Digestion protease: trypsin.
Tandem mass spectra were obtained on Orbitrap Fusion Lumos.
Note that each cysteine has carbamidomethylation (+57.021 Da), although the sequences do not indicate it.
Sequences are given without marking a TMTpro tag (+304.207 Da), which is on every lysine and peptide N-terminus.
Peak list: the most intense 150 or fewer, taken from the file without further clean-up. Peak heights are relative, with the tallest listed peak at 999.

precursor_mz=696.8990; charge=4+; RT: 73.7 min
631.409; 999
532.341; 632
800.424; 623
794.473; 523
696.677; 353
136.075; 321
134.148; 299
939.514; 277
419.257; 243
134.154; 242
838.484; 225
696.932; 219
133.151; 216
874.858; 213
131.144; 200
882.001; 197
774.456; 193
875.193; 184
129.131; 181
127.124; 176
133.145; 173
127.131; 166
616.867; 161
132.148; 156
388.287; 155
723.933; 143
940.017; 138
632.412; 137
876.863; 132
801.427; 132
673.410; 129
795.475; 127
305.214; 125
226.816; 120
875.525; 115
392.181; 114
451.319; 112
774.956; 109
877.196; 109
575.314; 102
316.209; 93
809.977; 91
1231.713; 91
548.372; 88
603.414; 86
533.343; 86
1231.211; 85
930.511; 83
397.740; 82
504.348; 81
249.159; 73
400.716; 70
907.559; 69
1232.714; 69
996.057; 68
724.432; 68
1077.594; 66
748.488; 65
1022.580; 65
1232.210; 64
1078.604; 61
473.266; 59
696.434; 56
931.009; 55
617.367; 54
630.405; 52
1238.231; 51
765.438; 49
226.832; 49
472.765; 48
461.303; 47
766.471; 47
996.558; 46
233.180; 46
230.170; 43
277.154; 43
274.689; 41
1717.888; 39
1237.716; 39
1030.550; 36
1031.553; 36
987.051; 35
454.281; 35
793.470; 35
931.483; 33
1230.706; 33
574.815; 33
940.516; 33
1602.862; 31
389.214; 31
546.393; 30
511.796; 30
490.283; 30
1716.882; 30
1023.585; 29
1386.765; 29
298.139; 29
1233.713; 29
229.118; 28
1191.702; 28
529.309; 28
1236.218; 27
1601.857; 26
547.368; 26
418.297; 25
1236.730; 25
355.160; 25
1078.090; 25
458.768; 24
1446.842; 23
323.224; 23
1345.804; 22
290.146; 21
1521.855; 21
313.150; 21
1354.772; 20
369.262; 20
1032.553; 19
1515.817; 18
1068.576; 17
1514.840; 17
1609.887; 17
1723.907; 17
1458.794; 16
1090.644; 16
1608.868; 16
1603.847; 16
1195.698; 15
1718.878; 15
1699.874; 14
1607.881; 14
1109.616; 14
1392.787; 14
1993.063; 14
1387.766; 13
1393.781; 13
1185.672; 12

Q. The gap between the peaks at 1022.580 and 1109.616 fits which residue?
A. Measured gap 87.036 versus residue mass 87.032: a match to serine (S).

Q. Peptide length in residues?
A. A total of 20 residues.

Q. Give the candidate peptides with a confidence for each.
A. NLVYLDSGATTLKPQSVVDR, 0.99

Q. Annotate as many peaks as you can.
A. 127.124 is reporter ion, 127.131 is reporter ion, 129.131 is reporter ion, 131.144 is reporter ion, 132.148 is reporter ion, 133.145 is reporter ion, 133.151 is reporter ion, 134.148 is reporter ion, 134.154 is reporter ion, 136.075 is Y immonium, 229.118 is LD internal, 249.159 is YL-CO internal, 277.154 is YL internal, 290.146 is y2, 305.214 is intact tag, 313.150 is PQS internal, 389.214 is y3, 392.181 is YLD internal, 400.716 is y7^2+, 419.257 is b1, 504.348 is a2, 532.341 is b2, 533.343 is b2 iso1, 546.393 is LK internal, 575.314 is y5, 603.414 is a3, 616.867 is y8^2+, 617.367 is y8^2+ iso1, 631.409 is b3, 632.412 is b3 iso1, 673.410 is y9^2+, 723.933 is y10^2+, 724.432 is y10^2+ iso1, 748.488 is TTLK internal, 774.456 is y11^2+, 774.956 is y11^2+ iso1, 794.473 is b4, 795.475 is b4 iso1, 800.424 is y7, 801.427 is y7 iso1, 809.977 is y12^2+, 838.484 is y13^2+, 882.001 is y14^2+, 907.559 is b5, 930.511 is y15-H2O^2+, 931.009 is y15-H2O^2+ iso1, 939.514 is y15^2+, 940.017 is y15^2+ iso1, 940.516 is y15^2+ iso2, 987.051 is y16-H2O^2+, 996.057 is y16^2+, 996.558 is y16^2+ iso1, 1022.580 is b6, 1023.585 is b6 iso1, 1068.576 is y17-H2O^2+, 1077.594 is y17^2+, 1078.090 is y17^2+ iso1, 1109.616 is b7, 1345.804 is y9, 1392.787 is p^2+

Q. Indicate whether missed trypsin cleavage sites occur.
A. None.